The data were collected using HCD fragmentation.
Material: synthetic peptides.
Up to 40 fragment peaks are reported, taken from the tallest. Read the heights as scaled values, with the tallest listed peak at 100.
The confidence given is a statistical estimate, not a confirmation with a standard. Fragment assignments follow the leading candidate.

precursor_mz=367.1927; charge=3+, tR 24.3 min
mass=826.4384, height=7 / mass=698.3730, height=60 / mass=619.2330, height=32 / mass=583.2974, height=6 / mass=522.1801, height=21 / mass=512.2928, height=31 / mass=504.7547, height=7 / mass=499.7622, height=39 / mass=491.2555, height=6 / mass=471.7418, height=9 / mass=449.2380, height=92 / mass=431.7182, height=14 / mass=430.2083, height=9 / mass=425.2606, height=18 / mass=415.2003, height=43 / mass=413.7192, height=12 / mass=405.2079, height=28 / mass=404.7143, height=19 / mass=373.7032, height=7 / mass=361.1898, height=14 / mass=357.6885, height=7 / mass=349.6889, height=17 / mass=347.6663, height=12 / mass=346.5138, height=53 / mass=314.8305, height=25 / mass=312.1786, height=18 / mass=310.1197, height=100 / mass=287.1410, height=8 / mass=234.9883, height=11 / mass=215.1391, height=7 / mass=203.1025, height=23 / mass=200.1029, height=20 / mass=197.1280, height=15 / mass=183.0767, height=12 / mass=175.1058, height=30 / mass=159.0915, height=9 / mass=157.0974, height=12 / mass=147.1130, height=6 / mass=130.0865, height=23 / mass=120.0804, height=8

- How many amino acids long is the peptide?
  Its length is 9 residues.

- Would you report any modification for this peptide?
  Negative.

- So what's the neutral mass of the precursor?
  1098.556 Da [(m/z − 1.00728) × 3].

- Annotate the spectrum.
  y2 +HR 312.1786 | y3 +L 425.2606 | y4 +S 512.2928 | y5 +W 698.3730 | y5^2 349.6889 | y6 +Q 826.4384 | y6^2 413.7192 | y7^2 +A 449.2380 | y8^2 +T 499.7622 | b2 +TT 203.1025 | y6-H2O^2 404.7143 | y6-NH3^2 405.2079 | a2 175.1058 | precursor-H2O^3 361.1898 | int(AQ) 200.1029 | Imm-W 159.0915

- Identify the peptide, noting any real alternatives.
  TTAQWSLHR
Estimated confidence: 0.99

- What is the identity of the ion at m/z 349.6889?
  That's y5^2 at m/z 349.6889, in other words the last 5 residues (WSLHR), charge 2+.

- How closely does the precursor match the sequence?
  The expected m/z is 367.1930, making the error -0.7 ppm.